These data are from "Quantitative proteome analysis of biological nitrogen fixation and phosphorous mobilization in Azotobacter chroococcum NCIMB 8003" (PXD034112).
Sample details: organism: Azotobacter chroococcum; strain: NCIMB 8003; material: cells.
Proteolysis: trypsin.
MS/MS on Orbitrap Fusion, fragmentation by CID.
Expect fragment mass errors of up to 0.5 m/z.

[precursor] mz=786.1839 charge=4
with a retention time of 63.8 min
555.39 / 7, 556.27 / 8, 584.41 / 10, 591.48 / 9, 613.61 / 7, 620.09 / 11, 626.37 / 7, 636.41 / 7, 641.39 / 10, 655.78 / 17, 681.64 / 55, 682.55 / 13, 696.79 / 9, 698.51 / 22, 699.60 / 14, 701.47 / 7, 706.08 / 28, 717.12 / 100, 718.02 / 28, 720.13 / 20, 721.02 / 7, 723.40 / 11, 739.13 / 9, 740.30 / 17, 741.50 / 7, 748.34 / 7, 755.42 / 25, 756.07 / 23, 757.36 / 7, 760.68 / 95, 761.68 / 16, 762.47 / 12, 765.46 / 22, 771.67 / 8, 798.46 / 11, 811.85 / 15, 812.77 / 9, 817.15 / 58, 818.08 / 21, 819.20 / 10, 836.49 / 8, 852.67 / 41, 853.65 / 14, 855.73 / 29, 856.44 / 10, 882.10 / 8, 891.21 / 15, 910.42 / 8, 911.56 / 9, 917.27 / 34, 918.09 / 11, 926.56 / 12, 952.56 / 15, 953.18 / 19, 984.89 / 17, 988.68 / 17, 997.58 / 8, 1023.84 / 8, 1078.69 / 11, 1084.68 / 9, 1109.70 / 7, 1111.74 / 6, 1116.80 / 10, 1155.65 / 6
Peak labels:
740.30  y7
681.64  y13++
717.12  y14++
760.68  y15++
817.15  y16++
852.67  y17++
917.27  y18++
952.56  y19++
1023.84  y21++
1116.80  y23++
555.39  b5
910.42  b9
584.41  b12++
620.09  b13++
755.42  b16++
811.85  b17++
855.73  b18++
891.21  b19++
723.40  y7-NH3
Top hit: KALELAQGVGEAAAEALSAPQEAPVPAAEKPK
Certainty: 0.90
Mods: none | Molecular formula: C138H229N37O46 | Theoretical neutral mass: 3140.6717 Da | Error: +11.1 ppm | Matched intensity: 51% | Cleavages seen: 12 of 31 | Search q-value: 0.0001 | Observed mass: 3140.706 Da | Residues whose order the peaks leave open: K1-L5, A6-V9, G10-E11, P20-V25, P26-K32